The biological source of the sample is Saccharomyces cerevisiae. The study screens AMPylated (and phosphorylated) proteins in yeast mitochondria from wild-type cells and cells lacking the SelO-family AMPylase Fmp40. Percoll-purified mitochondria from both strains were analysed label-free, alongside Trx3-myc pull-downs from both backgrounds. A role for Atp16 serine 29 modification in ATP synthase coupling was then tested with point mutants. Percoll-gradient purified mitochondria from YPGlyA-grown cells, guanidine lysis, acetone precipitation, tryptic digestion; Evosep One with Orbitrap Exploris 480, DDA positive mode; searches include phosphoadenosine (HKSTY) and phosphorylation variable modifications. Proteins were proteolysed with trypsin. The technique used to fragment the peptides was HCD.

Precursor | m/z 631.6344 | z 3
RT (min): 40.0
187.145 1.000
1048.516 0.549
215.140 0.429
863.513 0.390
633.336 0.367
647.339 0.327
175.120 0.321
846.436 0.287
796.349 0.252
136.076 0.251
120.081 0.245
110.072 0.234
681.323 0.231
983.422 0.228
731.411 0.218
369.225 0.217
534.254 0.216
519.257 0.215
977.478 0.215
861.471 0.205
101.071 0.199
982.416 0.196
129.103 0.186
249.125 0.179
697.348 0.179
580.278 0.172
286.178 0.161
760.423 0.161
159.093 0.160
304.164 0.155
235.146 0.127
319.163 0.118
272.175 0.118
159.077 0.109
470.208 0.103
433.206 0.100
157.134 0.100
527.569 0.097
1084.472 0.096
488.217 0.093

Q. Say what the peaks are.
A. 175.120 is y(1) +R, 304.164 is y(2) +E, 433.206 is y(3) +E, 580.278 is y(4) +F, 681.323 is y(5) +T, 796.349 is y(6) +D, 982.416 is y(8) +GE, 697.348 is b(7), 110.072 is immonium H, 120.081 is immonium F, 983.422 is y(8) 13C

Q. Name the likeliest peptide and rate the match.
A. FGHNAIGLTGEDTFEER
Confidence: almost certain
Could also be: none close

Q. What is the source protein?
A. ATP-dependent RNA helicase MRH4, mitochondrial (MRH4, P53166), residues 412 to 428.

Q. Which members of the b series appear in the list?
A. b7.